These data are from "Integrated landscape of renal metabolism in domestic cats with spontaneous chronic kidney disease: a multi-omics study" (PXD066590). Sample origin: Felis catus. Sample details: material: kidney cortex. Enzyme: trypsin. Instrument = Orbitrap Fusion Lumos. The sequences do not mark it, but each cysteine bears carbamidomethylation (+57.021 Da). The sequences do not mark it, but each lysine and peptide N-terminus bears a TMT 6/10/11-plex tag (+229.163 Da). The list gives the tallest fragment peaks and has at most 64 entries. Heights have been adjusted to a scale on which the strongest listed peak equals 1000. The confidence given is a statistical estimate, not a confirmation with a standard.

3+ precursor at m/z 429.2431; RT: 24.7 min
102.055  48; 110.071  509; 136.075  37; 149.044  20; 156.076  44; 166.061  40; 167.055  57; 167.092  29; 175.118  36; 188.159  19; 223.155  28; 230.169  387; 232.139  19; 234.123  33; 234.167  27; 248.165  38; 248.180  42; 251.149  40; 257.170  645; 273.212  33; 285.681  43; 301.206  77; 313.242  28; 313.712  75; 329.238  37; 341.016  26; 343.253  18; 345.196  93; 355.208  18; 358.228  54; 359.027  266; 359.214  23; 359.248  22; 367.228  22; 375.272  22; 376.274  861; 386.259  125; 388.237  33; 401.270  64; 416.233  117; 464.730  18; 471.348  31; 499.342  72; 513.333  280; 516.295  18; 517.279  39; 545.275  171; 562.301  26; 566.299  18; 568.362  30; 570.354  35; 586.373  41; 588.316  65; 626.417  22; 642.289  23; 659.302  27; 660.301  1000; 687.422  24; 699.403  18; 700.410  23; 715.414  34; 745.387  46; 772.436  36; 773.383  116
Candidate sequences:
  DAEDLHK	99%
PTMs: only the fixed ones
Molecular formula: C50[13C]8H94N12[15N]2O18
Precursor error: -0.4 ppm
From protein: Apolipoprotein E (NOP53, A0ABI7Y5R7)
Protein positions: 382-388
Organism: Felis catus
Measured neutral mass: 1284.707 Da
Order not fixed by the main ion series: none
Annotation: 102.055: immonium E; 110.071: immonium H; 223.155: int(LH-CO); 230.169: tag ion; 251.149: int(LH); 257.170: y2 2+; 313.712: y3 2+; 345.196: b1; 359.248: y1-NH3; 376.274: y1; 388.237: a2; 416.233: b2; 513.333: y2; 517.279: a3; 545.275: b3; 626.417: y3; 642.289: b4-H2O; 660.301: b4; 745.387: a5; 773.383: b5